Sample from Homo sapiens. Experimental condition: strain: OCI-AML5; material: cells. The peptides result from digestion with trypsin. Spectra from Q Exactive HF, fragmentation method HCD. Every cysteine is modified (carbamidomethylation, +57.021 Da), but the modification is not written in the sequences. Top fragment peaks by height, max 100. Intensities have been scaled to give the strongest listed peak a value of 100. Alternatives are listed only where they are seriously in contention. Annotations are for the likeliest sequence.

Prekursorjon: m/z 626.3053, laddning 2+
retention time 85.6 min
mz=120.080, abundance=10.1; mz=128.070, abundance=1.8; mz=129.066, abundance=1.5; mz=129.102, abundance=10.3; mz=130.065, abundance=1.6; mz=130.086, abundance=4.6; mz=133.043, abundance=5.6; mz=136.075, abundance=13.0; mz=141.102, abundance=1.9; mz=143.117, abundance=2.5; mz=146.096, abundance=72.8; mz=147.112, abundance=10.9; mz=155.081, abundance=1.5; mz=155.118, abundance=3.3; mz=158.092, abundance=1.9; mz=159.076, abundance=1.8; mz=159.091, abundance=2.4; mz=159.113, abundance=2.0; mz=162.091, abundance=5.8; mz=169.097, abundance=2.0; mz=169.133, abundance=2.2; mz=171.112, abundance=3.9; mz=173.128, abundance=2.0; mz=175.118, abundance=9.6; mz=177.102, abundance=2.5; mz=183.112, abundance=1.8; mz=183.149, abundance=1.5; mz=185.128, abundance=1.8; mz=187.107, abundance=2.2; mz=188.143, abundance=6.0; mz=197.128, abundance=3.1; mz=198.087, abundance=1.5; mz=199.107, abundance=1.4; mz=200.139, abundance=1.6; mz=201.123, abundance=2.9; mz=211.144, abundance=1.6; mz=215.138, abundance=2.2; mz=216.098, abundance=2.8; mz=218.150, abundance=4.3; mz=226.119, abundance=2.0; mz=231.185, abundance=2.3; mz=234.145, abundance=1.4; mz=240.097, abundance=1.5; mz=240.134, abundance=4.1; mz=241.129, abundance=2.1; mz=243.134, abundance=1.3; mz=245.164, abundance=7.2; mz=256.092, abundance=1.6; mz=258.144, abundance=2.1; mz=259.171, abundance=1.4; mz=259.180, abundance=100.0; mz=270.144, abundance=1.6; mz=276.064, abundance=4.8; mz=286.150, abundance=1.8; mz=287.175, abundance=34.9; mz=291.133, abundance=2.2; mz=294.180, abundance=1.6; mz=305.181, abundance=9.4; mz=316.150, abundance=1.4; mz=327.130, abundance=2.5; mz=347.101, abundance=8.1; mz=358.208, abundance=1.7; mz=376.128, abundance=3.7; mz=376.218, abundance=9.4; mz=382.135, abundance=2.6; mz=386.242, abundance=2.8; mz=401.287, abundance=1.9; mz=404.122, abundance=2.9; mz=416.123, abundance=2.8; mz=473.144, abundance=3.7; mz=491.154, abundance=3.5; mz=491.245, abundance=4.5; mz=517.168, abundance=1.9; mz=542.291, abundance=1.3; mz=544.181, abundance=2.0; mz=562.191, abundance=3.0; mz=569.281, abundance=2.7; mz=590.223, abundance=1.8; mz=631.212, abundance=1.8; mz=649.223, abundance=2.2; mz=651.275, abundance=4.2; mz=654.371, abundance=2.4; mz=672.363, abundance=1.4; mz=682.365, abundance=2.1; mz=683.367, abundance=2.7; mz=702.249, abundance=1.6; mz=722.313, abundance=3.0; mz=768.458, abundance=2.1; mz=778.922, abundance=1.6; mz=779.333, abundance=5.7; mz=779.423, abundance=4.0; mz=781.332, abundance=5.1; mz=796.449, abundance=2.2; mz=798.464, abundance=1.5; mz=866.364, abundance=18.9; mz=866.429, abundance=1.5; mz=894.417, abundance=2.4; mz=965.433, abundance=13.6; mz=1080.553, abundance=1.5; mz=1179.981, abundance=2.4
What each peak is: 120.080 -> imm. F | 129.066 -> internal-GA | 129.102 -> y1-H2O | 130.086 -> y1-NH3 | 133.043 -> imm. C(cam) | 147.112 -> y1 | 159.076 -> internal-AS | 159.113 -> internal-VS-CO | 169.097 -> internal-VS-H2O | 187.107 -> internal-VS | 198.087 -> internal-SGA-H2O | 200.139 -> y2-H2O | 201.123 -> y2-NH3 | 216.098 -> internal-SGA | 218.150 -> y2 | 259.180 -> a2 | 276.064 -> internal-CD | 287.175 -> b2 | 305.181 -> y3 | 347.101 -> internal-ACD | 358.208 -> y4-H2O | 376.128 -> internal-SGAC | 376.218 -> y4 | 386.242 -> b3 | 404.122 -> internal-GACD | 491.245 -> y5 | 651.275 -> y6 | 722.313 -> y7 | 779.333 -> y8 | 866.364 -> y9 | 965.433 -> y10
Best candidate: [Delta:H(2)C(2)]-LFVSGACDASAK
ID confidence: probable
Close rivals: n/a
PTMs: an acetaldehyde adduct on the N-terminus
Share of listed intensity explained: 54%
Backbone bonds with an ion: 10 of 11
From protein: Guanine nucleotide-binding protein G(I)/G(S)/G(T) subunit beta-1 (GNB1, P62873)
Position in protein: 198-209
Measured neutral mass: 1250.596 Da